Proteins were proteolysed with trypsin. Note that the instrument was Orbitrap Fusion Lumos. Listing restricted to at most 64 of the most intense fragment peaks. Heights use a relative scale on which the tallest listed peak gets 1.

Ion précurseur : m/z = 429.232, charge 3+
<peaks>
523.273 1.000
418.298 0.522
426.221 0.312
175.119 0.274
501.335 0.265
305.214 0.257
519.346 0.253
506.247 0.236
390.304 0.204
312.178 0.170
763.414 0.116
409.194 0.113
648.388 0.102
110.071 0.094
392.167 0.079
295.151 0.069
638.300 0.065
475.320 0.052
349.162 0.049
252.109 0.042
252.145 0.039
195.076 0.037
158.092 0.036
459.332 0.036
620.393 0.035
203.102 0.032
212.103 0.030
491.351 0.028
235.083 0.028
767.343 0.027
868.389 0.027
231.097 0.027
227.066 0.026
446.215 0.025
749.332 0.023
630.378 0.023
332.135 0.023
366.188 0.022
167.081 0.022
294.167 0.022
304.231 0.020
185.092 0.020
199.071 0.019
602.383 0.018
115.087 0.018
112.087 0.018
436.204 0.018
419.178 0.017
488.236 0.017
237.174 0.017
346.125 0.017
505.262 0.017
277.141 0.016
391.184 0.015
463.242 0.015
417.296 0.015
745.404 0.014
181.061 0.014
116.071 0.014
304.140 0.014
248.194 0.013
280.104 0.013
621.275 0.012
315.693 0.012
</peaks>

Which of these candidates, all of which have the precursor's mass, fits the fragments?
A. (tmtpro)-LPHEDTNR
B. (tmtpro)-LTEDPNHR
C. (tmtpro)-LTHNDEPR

The answer is B.

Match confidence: confident, 99%
Peak assignments: 110.071 is H immonium; 112.087 is R-NH3 immonium; 158.092 is y1-NH3; 175.119 is y1; 203.102 is internal TE-CO; 212.103 is internal PN; 231.097 is internal TE; 252.109 is internal NH; 294.167 is y2-H2O; 295.151 is y2-NH3; 305.214 is tag ion; 312.178 is y2; 346.125 is internal TED; 349.162 is internal PNH; 390.304 is a1; 409.194 is y3-NH3; 418.298 is b1; 426.221 is y3; 491.351 is a2; 501.335 is b2-H2O; 505.262 is y4-H2O; 506.247 is y4-NH3; 519.346 is b2; 523.273 is y4; 620.393 is a3; 621.275 is y5-NH3; 630.378 is b3-H2O; 638.300 is y5; 648.388 is b3; 745.404 is b4-H2O; 749.332 is y6-H2O; 763.414 is b4; 767.343 is y6; 868.389 is y7